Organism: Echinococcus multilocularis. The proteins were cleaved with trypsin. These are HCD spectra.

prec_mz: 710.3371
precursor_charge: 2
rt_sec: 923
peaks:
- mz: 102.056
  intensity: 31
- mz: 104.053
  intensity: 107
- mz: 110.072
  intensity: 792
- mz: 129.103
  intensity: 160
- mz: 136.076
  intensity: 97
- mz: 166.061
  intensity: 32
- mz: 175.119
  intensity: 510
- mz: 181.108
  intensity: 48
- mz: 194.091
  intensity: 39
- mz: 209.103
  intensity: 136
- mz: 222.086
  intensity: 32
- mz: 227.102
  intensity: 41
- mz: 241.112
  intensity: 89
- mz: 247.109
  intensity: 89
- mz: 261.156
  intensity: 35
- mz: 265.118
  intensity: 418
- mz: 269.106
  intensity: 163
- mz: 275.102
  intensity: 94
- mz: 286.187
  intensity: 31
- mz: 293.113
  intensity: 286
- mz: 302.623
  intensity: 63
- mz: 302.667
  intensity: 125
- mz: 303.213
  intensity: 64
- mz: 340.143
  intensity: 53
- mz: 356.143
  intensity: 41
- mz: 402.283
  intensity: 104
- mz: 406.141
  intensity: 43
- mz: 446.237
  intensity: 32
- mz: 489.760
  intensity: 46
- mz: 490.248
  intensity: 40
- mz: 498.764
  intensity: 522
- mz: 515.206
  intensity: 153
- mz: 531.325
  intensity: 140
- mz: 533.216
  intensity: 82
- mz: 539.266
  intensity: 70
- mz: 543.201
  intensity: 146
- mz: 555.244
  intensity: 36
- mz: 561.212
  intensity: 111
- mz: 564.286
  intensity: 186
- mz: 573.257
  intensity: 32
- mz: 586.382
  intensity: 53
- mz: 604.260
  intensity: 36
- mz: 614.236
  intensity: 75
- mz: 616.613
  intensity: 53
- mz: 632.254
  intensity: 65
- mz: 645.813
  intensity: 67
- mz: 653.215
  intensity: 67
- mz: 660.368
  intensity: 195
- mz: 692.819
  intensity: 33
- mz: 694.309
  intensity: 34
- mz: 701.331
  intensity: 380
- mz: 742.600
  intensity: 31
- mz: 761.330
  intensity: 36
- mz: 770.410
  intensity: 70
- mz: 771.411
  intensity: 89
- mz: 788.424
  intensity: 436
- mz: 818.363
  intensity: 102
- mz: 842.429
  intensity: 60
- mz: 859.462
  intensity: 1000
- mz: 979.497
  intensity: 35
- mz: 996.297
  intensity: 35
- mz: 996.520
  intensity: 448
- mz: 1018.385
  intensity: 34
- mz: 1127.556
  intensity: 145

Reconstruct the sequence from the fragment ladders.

Precursor m/z 710.3371 at 2+ works out to 1418.660 Da neutral mass.

y series, C-terminal end first, starting from the mass of water plus a proton (19.018):
y1 175.119: +156.101 = R
y2 303.213: +128.094 = K
y3 402.283: +99.070 = V
y4 531.325: +129.042 = E
y5 660.368: +129.043 = E
y6 788.424: +128.056 = Q
y7 859.462: +71.038 = A
y8 996.520: +137.058 = H
y9 1127.556: +131.036 = M
From the last y ion to the whole peptide (MH+): 292.11 = perhaps E + Y (order unknown)

b series (read from the N-terminus; start 1.007, a proton):
b2 293.113: +292.106 = perhaps E + Y (order unknown)
b4 561.212: +268.099 = perhaps H + M (order unknown)
b5 632.254: +71.042 = A
b? 1018.385: +386.131 = a gap, not read here
MH+ less water exceeds the last b ion by 383.27, corresponding to a gap, not read here

These singly charged ions give only part of the sequence: [292.106]MHAQEEVKR.

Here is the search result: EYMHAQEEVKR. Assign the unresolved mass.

Gap 292.106 -> EY (292.106)
Total: 1418.661 Da calculated, 1418.660 Da from the precursor.

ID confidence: secure
Assigned peaks:
m/z 859.462: y7
m/z 110.072: imm H
m/z 498.764: y8++
m/z 175.119: y1
m/z 996.520: y8
m/z 788.424: y6
m/z 265.118: a2
m/z 701.331: p-H2O++
m/z 293.113: b2
m/z 660.368: y5
m/z 564.286: y9++
m/z 269.106: internal-MH
m/z 543.201: b4-H2O
m/z 1127.556: y9
m/z 531.325: y4
m/z 209.103: internal-HA
m/z 561.212: b4
m/z 104.053: imm M
m/z 402.283: y3
m/z 136.076: imm Y
m/z 275.102: b2-H2O
m/z 241.112: internal-MH-CO
m/z 533.216: a4
m/z 614.236: b5-H2O
m/z 770.410: y6-H2O
m/z 645.813: y10++
m/z 632.254: b5
m/z 303.213: y2
m/z 842.429: y7-NH3
m/z 340.143: internal-MHA
m/z 181.108: internal-HA-CO
m/z 489.760: y8-H2O++
m/z 406.141: b3-H2O
m/z 490.248: y8-NH3++
m/z 979.497: y8-NH3
m/z 1018.385: b8
m/z 286.187: y2-NH3
m/z 102.056: a1